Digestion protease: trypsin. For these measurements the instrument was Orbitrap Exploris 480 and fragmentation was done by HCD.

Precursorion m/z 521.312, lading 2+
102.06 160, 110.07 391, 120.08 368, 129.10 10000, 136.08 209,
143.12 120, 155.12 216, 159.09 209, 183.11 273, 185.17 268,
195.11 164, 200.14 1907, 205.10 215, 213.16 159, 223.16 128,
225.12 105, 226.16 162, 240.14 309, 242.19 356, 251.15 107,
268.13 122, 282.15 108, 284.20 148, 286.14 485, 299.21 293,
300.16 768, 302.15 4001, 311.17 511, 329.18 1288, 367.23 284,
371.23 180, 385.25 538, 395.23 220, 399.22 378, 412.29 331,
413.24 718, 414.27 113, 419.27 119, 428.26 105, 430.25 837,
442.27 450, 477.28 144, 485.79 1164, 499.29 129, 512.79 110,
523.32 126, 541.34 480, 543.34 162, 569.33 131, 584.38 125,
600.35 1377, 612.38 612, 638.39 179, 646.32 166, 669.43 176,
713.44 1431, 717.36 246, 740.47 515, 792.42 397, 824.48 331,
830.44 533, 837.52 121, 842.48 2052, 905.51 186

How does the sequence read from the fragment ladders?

The 2+ precursor at m/z 521.312 corresponds to a neutral mass of 1040.609 Da.

The y-ion series, read from the C-terminus, with a start of 19.018 (water plus a proton):
y1 205.10: +186.08 = W
y2 302.15: +97.05 = P
y3 430.25: +128.10 = K
y4 543.34: +113.09 = L/I
y5 600.35: +57.01 = G
y6 713.44: +113.09 = L/I
y7 842.48: +129.04 = E
Between the last y ion and the whole peptide (MH+): 199.14 = possibly A + K

Reading from the N-terminal end, the b series starts at a proton (1.007):
b2 200.14: +199.13 = possibly A + K
b3 329.18: +129.04 = E
b4 442.27: +113.09 = L/I
b5 499.29: +57.02 = G
b6 612.38: +113.09 = L/I
b7 740.47: +128.09 = K
b8 837.52: +97.05 = P
MH+ less water exceeds the last b ion by 186.09, corresponding to W

So far the sequence reads <gap 199.13>ELGLKPW, with masses in place of the unread parts. L stands for leucine or isoleucine, which have the same mass.

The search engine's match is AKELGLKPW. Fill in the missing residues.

AK accounts for the 199.13 gap (calc. 199.132).
Whole peptide: calculated 1040.602 Da, measured 1040.609.

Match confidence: 0.99
Interpreted peaks: 302.15 y(2) | 842.48 y(7) | 200.14 b(2) | 713.44 y(6) | 600.35 y(5) | 329.18 b(3) | 485.79 y(8)(2+) | 430.25 y(3) | 300.16 int ELG | 413.24 int ELGL | 612.38 b(6) | 740.47 b(7) | 311.17 b(3)-H2O | 442.27 b(4) | 242.19 int LK | 824.48 y(7)-H2O | 412.29 int LGLK | 299.21 int GLK | 183.11 b(2)-NH3 | 205.10 y(1) | 159.09 immonium W | 371.23 int KEL | 543.34 y(4) | 226.16 int KP | 102.06 immonium E | 284.20 int LGL | 477.28 y(8)-NH3(2+) | 499.29 b(5) | 584.38 a(6) | 837.52 b(8) | 419.27 b(8)(2+) | 414.27 a(4) | 512.79 precursor-NH3(2+) | 282.15 int ELG-H2O